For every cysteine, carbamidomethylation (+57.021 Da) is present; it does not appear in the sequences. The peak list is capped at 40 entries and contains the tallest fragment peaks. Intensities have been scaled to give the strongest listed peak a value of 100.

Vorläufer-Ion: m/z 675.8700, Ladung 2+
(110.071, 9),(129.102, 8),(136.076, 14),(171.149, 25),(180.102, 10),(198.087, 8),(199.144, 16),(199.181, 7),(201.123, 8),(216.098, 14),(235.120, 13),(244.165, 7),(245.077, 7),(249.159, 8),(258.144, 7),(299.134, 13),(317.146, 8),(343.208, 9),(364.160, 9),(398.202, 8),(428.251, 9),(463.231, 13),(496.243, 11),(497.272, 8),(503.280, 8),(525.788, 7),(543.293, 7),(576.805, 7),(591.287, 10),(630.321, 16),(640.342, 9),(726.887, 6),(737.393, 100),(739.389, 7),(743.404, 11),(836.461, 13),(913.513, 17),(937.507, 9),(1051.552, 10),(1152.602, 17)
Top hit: VVTNTVPHEVQK (high, 99%)
Chemical formula: C59H99N17O19 | Theoretical neutral mass: 1349.7303 Da | Precursor mass error: -3.6 ppm | Share of listed intensity explained: 68% | Backbone bonds with an ion: 7 of 11 | Protein match: Phosphoribosyl pyrophosphate synthase-associated protein 1 (PRPSAP1, Q14558) | Position in protein: 306-317 | Precursor neutral mass: 1349.725 Da
Peak annotations:
110.07,immonium H
129.10,y1-H2O
171.15,a2
198.09,internal-TN-H2O
199.14,b2
201.12,internal-VT
216.10,internal-TN
235.12,internal-PH
258.14,y2-NH3
299.13,internal-TNT-H2O
317.15,internal-TNT
364.16,internal-PHE
463.23,internal-VPHE
497.27,b5-H2O
503.28,y4
576.81,y10++
591.29,internal-PHEVQ
640.34,y5
737.39,y6
836.46,y7
937.51,y8
1051.55,y9
1152.60,y10

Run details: organism=Homo sapiens. The fragmentation method was HCD.